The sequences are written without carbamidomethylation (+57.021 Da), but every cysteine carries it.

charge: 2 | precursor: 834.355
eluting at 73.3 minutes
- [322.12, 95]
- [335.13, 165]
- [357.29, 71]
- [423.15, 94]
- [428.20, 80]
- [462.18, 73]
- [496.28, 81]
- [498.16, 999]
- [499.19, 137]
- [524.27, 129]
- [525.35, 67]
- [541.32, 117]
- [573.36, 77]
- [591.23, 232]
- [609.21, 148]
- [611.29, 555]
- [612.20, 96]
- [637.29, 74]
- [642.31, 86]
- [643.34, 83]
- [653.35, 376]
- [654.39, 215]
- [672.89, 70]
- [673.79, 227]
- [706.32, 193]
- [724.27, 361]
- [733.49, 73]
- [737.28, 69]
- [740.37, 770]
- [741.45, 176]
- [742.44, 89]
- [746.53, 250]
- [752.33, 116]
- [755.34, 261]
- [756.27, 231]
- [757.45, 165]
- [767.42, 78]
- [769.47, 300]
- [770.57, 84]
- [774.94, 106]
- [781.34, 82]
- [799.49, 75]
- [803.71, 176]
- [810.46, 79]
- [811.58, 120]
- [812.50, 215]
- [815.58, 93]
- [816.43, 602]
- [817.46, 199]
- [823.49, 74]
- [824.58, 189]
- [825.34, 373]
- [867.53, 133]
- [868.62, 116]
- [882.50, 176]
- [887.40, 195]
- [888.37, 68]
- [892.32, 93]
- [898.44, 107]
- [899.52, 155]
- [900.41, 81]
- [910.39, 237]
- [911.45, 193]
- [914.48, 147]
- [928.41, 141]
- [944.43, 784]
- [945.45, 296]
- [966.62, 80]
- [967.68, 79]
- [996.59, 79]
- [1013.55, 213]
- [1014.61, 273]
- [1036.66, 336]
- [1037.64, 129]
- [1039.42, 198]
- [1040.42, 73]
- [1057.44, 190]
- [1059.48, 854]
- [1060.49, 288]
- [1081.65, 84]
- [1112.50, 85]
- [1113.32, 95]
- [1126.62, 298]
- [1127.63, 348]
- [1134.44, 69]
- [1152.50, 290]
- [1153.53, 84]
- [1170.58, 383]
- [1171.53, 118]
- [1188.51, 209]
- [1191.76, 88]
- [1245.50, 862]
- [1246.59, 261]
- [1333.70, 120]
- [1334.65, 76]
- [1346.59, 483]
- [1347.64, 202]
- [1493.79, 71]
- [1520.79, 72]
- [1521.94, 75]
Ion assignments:
| m/z | ion |
|---|---|
| 335.13 | y2 |
| 498.16 | y3 |
| 611.29 | y4 |
| 740.37 | y5 |
| 887.40 | y6 |
| 944.43 | y7 |
| 1059.48 | y8 |
| 1188.51 | y9 |
| 1245.50 | y10 |
| 1346.59 | y11 |
| 673.79 | y11(2+) |
| 755.34 | y12(2+) |
| 322.12 | b3 |
| 423.15 | b4 |
| 609.21 | b6 |
| 724.27 | b7 |
| 781.34 | b8 |
| 928.41 | b9 |
| 1057.44 | b10 |
| 1170.58 | b11 |
| 1333.70 | b12 |
| 462.18 | b5-H2O |
| 591.23 | b6-H2O |
| 706.32 | b7-H2O |
| 910.39 | b9-H2O |
| 1039.42 | b10-H2O |
| 1152.50 | b11-H2O |
| 825.34 | precursor-H2O(2+) |
| 499.19 | y3 M+1 |
| 612.20 | y4 M+1 |
| 741.45 | y5 M+1 |
| 888.37 | y6 M+1 |
| 945.45 | y7 M+1 |
| 1060.49 | y8 M+1 |
| 1153.53 | b11-H2O M+1 |
| 1171.53 | b11 M+1 |
| 1246.59 | y10 M+1 |
| 1334.65 | b12 M+1 |
| 1347.64 | y11 M+1 |
Putative peptide: TGYTGEDGFEIYCR 0.99
Modified residues: only the fixed ones; Calculated mass: 1666.6933 Da; Matched intensity: 57%; Bond coverage: 11 of 13; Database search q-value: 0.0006; Source protein: Aminomethyltransferase (gcvT, A0A7V9Z3M7); Protein positions: 187-200; Organism: Thermaerobacillus caldiproteolyticus; Observed mass: 1666.695 Da; Order not shown by the fragments: T1-G2, C13-R14

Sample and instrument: Biological source: Thermaerobacillus caldiproteolyticus. The sample: strain: 1A02591; material: culture supernatant (secretome); medium: casein medium (0.3% casein, 0.2% yeast extract, artificial seawater, pH 7.5); time: 12 h growth at 55°C; extract: TCA/acetone precipitated proteins, trypsin digest; genome: JAEILW000000000. Proteins were proteolysed with trypsin. Acquired on LTQ Orbitrap Elite with CID. Fragment m/z values are accurate only to about 0.5.